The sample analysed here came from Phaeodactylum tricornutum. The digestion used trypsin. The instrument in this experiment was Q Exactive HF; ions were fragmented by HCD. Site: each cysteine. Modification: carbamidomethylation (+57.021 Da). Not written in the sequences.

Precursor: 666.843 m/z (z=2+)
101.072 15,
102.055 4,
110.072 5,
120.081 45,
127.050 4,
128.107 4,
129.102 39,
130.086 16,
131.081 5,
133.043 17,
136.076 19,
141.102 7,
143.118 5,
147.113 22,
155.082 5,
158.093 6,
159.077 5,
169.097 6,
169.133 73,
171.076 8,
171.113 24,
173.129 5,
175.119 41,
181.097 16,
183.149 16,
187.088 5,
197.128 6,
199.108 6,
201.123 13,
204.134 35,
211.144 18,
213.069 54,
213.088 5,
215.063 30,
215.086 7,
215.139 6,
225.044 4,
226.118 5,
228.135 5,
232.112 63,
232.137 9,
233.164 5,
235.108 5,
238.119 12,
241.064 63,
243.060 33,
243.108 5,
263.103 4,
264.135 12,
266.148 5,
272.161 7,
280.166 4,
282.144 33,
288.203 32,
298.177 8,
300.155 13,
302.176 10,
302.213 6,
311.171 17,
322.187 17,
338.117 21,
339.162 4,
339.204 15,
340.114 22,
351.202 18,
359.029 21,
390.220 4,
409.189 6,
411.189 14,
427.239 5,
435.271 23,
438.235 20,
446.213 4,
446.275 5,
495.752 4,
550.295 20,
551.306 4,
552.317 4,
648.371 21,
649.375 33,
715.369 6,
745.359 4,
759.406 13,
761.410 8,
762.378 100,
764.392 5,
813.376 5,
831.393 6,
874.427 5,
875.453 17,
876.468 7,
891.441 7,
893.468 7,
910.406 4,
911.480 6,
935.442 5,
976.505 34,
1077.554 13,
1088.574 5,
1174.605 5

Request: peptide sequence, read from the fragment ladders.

The precursor's neutral mass is 1331.671 Da, given m/z 666.843 and charge 2+.

Starting from water plus a proton (19.018), the y series reads from the C-terminus:
y1 175.119: +156.101 = R
y2 288.203: +113.084 = L/I
y3 435.271: +147.068 = F
y4 550.295: +115.024 = D
y6 762.378: +212.083 = a gap consistent with D + P
y7 875.453: +113.075 = L/I
y8 976.505: +101.052 = T
y9 1077.554: +101.049 = T
y10 1174.605: +97.051 = P
Delta mass, final y ion to intact peptide (MH+): 158.07 = a gap consistent with A + S, or G + T

The steps fix (158.07 Da)PTTL(212.083 Da)DFLR, where a mass stands for residues that they leave open. L = Leu or Ile.

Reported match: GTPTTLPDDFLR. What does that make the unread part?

158.07: GT, 158.069 by calculation
212.083: PD, 212.080 by calculation
Its calculated mass is 1331.672 Da, and the precursor gives 1331.671.

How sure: 99%
Labelled peaks:
- immonium F, 120.081
- a2, 131.081
- y1-17, 158.093
- b2, 159.077
- y1, 175.119
- a3, 228.135
- b3-18, 238.119
- int TPT-18, 282.144
- y2, 288.203
- int TPT, 300.155
- b4-18, 339.162
- y3, 435.271
- y7^2+, 438.235
- y4, 550.295
- y6-17, 745.359
- y6, 762.378
- y7, 875.453
- y8, 976.505
- y9, 1077.554
- y10, 1174.605